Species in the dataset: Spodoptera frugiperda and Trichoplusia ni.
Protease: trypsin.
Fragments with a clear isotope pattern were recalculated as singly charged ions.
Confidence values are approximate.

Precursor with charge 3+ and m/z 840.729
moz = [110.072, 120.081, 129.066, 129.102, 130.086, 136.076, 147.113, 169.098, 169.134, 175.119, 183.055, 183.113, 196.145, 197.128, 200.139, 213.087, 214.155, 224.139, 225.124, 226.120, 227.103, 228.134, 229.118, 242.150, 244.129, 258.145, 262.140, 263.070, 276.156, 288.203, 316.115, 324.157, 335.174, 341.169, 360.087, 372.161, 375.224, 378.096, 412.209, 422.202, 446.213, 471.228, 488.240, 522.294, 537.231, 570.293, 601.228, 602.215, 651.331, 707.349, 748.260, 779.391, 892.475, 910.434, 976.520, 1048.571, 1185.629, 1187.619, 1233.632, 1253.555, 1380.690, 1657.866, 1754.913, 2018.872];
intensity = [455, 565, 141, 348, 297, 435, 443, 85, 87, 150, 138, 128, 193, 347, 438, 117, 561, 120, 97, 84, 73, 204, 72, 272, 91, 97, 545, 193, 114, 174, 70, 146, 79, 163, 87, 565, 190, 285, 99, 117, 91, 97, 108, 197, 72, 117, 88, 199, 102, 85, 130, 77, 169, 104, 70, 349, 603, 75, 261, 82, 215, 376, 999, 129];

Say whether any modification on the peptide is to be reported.
Yes, list oxidation on M3 and oxidation on M6.

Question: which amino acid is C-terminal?
K = lysine.

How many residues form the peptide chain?
21 residues.

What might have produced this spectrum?
1) QIM[Oxidation]DDM[Oxidation]PPEFVHGVIQEFIDK [99%]

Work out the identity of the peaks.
[(110.072, "Imm-H"), (120.081, "Imm-F"), (129.102, "y1-H2O"), (130.086, "y1-NH3"), (147.113, "y1"), (214.155, "a2"), (224.139, "b2-H2O"), (225.124, "b2-NH3"), (227.103, "internal-PE"), (229.118, "internal-ID"), (242.150, "b2"), (244.129, "y2-H2O"), (262.140, "y2"), (263.070, "internal-M[Oxidation]D"), (324.157, "internal-PPE"), (372.161, "b3-NH3"), (375.224, "y3"), (378.096, "internal-M[Oxidation]DD"), (471.228, "internal-PPEF"), (522.294, "y4"), (570.293, "internal-PPEFV"), (601.228, "b5-H2O"), (602.215, "b5-NH3"), (651.331, "y5"), (707.349, "internal-PPEFVH"), (748.260, "b6-H2O"), (779.391, "y6"), (892.475, "y7"), (1048.571, "y9"), (1185.629, "y10"), (1657.866, "y14"), (1754.913, "y15")]

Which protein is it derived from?
SFRICE_013970 (SFRICE_013970, A0A2H1V4K5, Spodoptera frugiperda), residues 2044 to 2064 (other genes whose proteins hold it: 1).

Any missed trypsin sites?
It has none.

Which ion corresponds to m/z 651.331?
Ion y5 is the peak at m/z 651.331: the last 5 residues (EFIDK), charge 1+.